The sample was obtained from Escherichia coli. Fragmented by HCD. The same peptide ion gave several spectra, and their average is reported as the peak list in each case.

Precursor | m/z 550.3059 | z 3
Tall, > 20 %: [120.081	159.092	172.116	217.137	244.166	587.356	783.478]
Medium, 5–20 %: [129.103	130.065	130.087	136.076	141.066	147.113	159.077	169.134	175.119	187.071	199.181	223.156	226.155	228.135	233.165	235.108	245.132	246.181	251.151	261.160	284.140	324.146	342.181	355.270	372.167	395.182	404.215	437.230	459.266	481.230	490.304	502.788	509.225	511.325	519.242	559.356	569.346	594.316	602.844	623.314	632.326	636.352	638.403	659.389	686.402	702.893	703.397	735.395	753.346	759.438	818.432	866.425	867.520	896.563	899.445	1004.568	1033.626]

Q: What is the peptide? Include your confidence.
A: MLNAWHLPVPPFVK, very strong

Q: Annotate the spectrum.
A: 120.081 [immonium F], 129.103 [y1-H2O], 130.087 [y1-NH3], 147.113 [y1], 159.092 [immonium W], 217.137 [a2], 223.156 [internal HL-CO], 228.135 [internal LN], 245.132 [b2], 246.181 [y2], 251.151 [internal HL], 324.146 [internal WH], 342.181 [internal PPF], 372.167 [internal NAW], 395.182 [internal AWH], 437.230 [internal WHL], 490.304 [y4], 509.225 [internal NAWH], 587.356 [y5], 702.893 [y12++], 703.397 [y12++ isotope], 753.346 [b6], 759.438 [y13++], 783.478 [y7], 896.563 [y8], 1033.626 [y9]

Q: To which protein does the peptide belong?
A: Maltodextrin glucosidase (malZ, P21517), residues 1 to 14.

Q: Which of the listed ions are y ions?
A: y1, y2, y4, y5, y7, y8, y9, y12 and y13.